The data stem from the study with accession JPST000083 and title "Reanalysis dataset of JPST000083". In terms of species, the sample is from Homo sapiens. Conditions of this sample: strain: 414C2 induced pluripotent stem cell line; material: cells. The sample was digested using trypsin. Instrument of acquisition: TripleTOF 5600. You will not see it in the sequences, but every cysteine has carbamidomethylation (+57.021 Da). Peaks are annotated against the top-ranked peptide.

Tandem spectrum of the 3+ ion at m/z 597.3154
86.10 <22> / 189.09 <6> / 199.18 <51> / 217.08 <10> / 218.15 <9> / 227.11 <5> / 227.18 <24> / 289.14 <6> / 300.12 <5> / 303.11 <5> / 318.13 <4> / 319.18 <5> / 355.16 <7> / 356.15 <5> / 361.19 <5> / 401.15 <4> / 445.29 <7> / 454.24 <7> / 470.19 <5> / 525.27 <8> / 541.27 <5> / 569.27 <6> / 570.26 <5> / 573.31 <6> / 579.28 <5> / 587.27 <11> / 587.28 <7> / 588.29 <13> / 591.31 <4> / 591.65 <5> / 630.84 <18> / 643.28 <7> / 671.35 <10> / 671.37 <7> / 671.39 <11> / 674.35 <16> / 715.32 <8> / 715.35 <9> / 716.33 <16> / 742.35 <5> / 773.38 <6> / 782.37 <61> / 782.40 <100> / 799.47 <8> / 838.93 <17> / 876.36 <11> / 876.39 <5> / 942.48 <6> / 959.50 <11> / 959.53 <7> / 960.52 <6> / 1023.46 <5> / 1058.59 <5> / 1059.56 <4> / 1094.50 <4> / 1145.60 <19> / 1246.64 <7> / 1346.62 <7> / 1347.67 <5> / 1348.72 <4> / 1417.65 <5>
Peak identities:
218.15	y2
445.29	y4
671.37	y6
799.47	y7
959.50	y8
1145.60	y10
573.31	y10(2+)
1246.64	y11
1347.67	y12
674.35	y12(2+)
782.40	y14(2+)
838.93	y15(2+)
227.18	b2
942.48	y8-17
773.38	y14-18(2+)
199.18	a2
591.31	p-18(3+)
591.65	p-17(3+)
189.09	int. TS
217.08	int. SE
318.13	int. SET
355.16	int. PEQ
525.27	int. PEQVA
86.10	imm. L/I
First choice: LISETTSVCKPEQVAK (confident, 99%)
Mods: only the fixed ones
Theoretical neutral mass: 1788.9292 Da
Error: -2.7 ppm
Cleavages seen: 10 of 15
Taxon: Homo sapiens
Order not fixed by the main ion series: S3-E4, S7-V8, P11-E12, Q13-V14, A15-K16